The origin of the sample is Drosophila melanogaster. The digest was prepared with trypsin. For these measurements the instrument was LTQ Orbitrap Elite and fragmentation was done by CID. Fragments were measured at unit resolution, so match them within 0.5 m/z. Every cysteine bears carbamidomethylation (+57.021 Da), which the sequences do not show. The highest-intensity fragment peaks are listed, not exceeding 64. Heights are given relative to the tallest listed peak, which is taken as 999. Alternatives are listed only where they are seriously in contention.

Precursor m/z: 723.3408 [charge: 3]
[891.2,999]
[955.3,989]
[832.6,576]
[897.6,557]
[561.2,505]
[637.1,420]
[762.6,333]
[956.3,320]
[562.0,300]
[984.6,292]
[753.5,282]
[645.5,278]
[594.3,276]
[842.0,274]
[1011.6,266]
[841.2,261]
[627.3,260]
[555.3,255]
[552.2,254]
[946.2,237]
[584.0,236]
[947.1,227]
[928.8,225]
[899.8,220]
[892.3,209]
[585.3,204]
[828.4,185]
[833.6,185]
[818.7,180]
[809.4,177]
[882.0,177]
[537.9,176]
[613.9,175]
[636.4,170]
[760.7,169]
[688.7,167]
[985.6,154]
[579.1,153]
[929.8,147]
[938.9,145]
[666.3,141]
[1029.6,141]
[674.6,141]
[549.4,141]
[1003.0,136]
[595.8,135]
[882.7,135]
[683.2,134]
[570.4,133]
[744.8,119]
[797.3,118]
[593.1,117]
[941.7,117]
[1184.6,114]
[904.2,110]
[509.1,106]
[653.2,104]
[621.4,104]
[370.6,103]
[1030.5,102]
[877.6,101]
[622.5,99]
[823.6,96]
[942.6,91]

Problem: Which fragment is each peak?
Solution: 645.5 is y6, 760.7 is y7 +D, 897.6 is y8 +H, 984.6 is y9 +S, 561.2 is y10++ +H, 1184.6 is b10, 593.1 is b10++, 636.4 is b11++ +S, 762.6 is b13++ +HD, 891.2 is b16++ +SAV, 955.3 is b17++ +Q, 1011.6 is b18++ +I, 621.4 is b5-H2O, 832.6 is b15-H2O++, 985.6 is y9 isotope

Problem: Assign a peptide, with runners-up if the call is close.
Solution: HREESFSSSHSHDSAVQIK (confidence 99%)